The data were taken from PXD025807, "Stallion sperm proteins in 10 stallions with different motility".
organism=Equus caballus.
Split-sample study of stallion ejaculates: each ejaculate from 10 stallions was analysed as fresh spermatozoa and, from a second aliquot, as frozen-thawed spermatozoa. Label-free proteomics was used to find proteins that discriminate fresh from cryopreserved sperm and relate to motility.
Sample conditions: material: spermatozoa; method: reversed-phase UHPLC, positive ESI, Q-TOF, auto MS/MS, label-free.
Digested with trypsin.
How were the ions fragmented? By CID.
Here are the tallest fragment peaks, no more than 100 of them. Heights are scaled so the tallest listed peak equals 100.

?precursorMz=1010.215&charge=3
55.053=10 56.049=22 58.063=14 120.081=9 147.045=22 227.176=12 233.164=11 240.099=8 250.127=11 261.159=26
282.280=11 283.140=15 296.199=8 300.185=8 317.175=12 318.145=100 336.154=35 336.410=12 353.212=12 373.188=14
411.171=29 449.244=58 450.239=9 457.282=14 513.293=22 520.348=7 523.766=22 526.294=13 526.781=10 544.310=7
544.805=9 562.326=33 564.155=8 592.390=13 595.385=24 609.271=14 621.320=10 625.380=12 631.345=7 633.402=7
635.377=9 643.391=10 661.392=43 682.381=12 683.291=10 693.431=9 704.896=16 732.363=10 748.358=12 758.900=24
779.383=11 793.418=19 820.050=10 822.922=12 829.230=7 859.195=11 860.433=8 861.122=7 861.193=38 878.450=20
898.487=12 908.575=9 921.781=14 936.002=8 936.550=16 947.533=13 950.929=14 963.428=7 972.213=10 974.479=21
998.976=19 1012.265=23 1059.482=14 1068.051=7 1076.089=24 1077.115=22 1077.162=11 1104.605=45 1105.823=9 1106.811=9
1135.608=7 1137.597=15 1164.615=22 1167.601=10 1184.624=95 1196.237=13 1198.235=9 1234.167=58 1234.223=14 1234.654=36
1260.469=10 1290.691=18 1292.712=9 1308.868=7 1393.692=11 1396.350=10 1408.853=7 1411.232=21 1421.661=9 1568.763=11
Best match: STFILVC[+57.0215]GPLALIQTAAHPNLETLGYTK (prob. 0.90)
PTMs: carbamidomethylation on C7 | Chemical formula: C138H222N34O40S | Explained intensity: 37% | Bond coverage: 8 of 27 | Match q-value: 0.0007 | Protein match: NADH-cytochrome b5 reductase (CYB5R2, F7DV24) | Residues: 279-306 | Precursor neutral mass: 3027.623 Da | Order not shown by the fragments: S1-F3, P9-H18, P19-E22, T23-K28
Assignments:
- 120.081: imm. F
- 318.145: b3-H2O
- 336.154: b3
- 449.244: b4
- 450.239: y4-H2O
- 544.310: b5-H2O
- 562.326: b5
- 633.402: a6
- 643.391: b6-H2O
- 661.392: b6
- 682.381: y6
- 793.418: y7-H2O
- 860.433: b8-H2O
- 878.450: b8
- 947.533: b18++
- 1076.089: y20++
- 1104.605: y21++
- 1135.608: y10
- 1184.624: y22++
- 1234.167: y23++
- 1290.691: y24++